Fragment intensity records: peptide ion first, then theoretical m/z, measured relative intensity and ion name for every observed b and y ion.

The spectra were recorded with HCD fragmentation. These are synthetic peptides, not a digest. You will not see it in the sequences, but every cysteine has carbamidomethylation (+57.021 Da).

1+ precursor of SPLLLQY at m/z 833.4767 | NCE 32
182.0812 10 y1
185.0921 120 b2
298.1761 999 b3
310.1397 110 y2
411.2602 819 b4
423.2238 30 y3
524.3442 350 b5
652.4028 80 b6

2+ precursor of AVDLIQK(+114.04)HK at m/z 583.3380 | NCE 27
147.1128 280 y1
171.1128 330 b2
284.1717 140 y2
286.1397 679 b3
399.2238 350 b4
440.7718 360 y6²⁺
498.2853 999 y7²⁺
512.3079 140 b5
526.3096 360 y3
547.8195 190 y8²⁺
654.3682 719 y4
767.4523 649 y5
880.5363 330 y6
995.5632 999 y7

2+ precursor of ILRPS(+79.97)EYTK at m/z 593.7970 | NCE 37
147.1128 999 y1
227.1754 100 b2
248.1605 679 y2
383.2765 649 b3
411.2238 190 y3
480.3293 40 b4
776.3702 60 b6
939.4335 50 b7

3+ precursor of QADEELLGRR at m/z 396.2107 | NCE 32
175.1190 519 y1
194.6244 90 y3²⁺
251.1664 180 y4²⁺
307.7085 440 y5²⁺
372.2298 519 y6²⁺
388.2415 160 y3
436.7511 789 y7²⁺
494.2645 999 y8²⁺
501.3256 110 y4
506.7565 90 b9²⁺
529.7831 340 y9²⁺